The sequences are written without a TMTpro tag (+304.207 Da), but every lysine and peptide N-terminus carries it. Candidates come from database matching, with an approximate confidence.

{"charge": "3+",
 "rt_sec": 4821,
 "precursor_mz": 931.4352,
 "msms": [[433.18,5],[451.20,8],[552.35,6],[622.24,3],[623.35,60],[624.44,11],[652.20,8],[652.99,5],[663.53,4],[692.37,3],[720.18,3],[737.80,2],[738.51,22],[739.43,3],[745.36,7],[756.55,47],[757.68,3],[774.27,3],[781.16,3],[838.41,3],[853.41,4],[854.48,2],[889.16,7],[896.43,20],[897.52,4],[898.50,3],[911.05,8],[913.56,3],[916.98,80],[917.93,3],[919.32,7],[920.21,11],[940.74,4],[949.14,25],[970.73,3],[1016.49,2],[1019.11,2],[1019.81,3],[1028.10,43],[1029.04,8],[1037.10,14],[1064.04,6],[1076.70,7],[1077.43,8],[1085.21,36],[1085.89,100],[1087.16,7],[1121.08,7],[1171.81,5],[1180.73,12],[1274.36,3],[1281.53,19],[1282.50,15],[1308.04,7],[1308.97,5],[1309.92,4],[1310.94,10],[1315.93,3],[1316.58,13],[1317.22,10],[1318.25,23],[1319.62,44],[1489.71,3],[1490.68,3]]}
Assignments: {"y1": 451.20, "y2": 552.35, "y3": 623.35, "y4": 738.51, "y5": 853.41, "y6": 1016.49, "y14^2+": 949.14, "y18^2+": 1180.73, "b1": 433.18, "b5": 896.43, "b12^2+": 838.41, "b15^2+": 1028.10, "b16^2+": 1085.89, "b17^2+": 1121.08, "y3 isotope": 624.44, "y4 isotope": 739.43, "y5 isotope": 854.48, "b5 isotope": 897.52}
What it could be:
* QYANDNGVDGEWTYDDATK with a sodium ion in place of a proton (+21.982 Da); the site is not settled - probable, 90%
Source protein: Immunoglobulin G-binding protein G (spg, P06654); Position in protein: 258-276; Taxon: Streptococcus sp.

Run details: The sample derives from Mus musculus. Conditions of this sample: strain: E14 embryonic stem cells, DPY30-mAID; material: cells; extract: immunoprecipitate; mixed conditions: vehicle (DMSO) 0 h and auxin 8 h; anti-RNA polymerase II and IgG control pull-downs. Digestion protease: trypsin. Data were collected with CID fragmentation on Orbitrap Fusion Lumos. Fragments were measured at unit resolution, so match them within 0.5 m/z.